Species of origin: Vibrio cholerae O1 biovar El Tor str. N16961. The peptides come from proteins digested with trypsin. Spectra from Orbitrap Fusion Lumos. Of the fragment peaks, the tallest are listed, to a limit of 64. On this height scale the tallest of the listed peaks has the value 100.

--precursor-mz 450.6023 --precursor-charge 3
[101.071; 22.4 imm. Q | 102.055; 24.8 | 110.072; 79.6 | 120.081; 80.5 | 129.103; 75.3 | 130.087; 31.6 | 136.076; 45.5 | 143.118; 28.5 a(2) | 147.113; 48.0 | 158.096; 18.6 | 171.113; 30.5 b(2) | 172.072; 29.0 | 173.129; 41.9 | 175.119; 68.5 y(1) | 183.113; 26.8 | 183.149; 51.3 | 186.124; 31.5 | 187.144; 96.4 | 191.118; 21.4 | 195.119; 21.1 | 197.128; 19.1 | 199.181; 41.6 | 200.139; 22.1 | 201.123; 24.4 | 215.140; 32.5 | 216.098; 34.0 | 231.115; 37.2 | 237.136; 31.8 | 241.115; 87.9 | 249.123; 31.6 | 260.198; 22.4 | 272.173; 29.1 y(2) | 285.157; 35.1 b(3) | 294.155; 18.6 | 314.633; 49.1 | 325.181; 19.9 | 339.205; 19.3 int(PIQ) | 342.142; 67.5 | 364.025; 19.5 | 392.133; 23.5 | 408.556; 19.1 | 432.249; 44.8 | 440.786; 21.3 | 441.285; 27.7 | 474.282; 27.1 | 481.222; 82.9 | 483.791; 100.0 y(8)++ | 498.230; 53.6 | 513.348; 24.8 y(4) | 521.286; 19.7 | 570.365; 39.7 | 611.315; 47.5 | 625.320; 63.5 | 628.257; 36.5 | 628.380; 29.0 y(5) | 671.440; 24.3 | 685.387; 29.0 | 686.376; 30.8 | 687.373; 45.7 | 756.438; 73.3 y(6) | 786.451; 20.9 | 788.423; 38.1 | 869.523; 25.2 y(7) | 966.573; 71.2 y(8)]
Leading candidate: LGNVPIQDIKPR - very high, 99%
Mods: none | Calculated monoisotopic mass: 1348.7827 Da | Precursor mass error: +1.8 ppm | Share of listed intensity explained: 22% | Cleavages seen: 9 of 11 | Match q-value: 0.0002 | From protein: Phage integrase (VC_0516, Q9KUK2) | Residues: 142-153 | Observed mass: 1348.785 Da